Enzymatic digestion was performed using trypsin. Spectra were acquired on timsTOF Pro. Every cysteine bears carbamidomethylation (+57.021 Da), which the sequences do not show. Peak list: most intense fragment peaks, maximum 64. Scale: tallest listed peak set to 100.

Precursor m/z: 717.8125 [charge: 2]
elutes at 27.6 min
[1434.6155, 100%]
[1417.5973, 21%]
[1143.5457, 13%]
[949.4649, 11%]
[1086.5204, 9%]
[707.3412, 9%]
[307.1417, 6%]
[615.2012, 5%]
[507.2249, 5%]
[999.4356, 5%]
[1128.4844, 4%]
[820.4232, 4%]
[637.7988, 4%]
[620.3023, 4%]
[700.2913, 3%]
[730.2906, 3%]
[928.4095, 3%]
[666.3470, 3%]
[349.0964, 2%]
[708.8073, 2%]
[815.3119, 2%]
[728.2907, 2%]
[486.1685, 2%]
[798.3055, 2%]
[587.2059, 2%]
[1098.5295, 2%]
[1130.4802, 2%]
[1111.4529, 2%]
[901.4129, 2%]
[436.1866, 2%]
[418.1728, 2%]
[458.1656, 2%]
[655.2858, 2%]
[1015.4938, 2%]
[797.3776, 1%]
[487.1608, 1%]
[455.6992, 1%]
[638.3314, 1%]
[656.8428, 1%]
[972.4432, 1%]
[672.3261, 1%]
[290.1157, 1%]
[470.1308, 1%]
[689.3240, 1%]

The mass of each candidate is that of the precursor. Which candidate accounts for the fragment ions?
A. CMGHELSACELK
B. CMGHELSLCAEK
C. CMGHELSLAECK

C

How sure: 0.99
Annotated peaks: 290.12 y2-NH3 | 307.14 y2 | 349.10 b3 | 418.17 y3-H2O | 436.19 y3 | 455.70 b8-H2O++ | 458.17 a4 | 486.17 b4 | 507.22 y4 | 587.21 a5 | 615.20 b5 | 620.30 y5 | 637.80 y11++ | 689.32 y6-H2O | 700.29 a6 | 707.34 y6 | 708.81 p-H2O++ | 728.29 b6 | 815.31 b7 | 820.42 y7 | 928.41 b8 | 949.46 y8 | 999.44 b9 | 1086.52 y9 | 1128.48 b10 | 1143.55 y10 | 1434.62 p